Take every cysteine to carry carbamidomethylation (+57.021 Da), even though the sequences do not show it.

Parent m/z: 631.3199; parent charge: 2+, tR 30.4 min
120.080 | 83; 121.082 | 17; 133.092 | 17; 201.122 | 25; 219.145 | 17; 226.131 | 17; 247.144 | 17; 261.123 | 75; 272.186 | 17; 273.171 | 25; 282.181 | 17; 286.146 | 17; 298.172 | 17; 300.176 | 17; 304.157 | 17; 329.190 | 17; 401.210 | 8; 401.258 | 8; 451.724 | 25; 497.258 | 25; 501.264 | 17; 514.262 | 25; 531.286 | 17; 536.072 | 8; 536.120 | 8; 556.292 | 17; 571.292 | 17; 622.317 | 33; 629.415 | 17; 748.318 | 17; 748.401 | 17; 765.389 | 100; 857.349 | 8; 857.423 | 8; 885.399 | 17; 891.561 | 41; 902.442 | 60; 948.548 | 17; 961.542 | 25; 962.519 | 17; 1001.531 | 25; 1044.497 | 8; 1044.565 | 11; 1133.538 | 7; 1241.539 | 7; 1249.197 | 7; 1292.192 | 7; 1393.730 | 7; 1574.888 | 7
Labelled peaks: 120.080 is F immonium, 247.144 is internal-FV, 261.123 is b2+, 286.146 is y2-H2O+, 304.157 is y2+, 451.724 is y7++, 497.258 is b4+, 501.264 is y8++, 514.262 is y4-NH3+, 531.286 is y4+, 622.317 is precursor-H2O++, 765.389 is y6+, 902.442 is y7+, 1001.531 is y8+
Rank 1: (ac)-AFVHSFQVER [0.99]
Calculated mass: 1260.6251 Da; Error: +0.1 ppm; Share of listed intensity explained: 51%; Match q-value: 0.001; Order not fixed by the main ion series: A1-F2, S5-F6, Q7-V8, E9-R10

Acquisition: Derived from Cicer arietinum. For digestion, trypsin was used. Which instrument? TripleTOF 6600.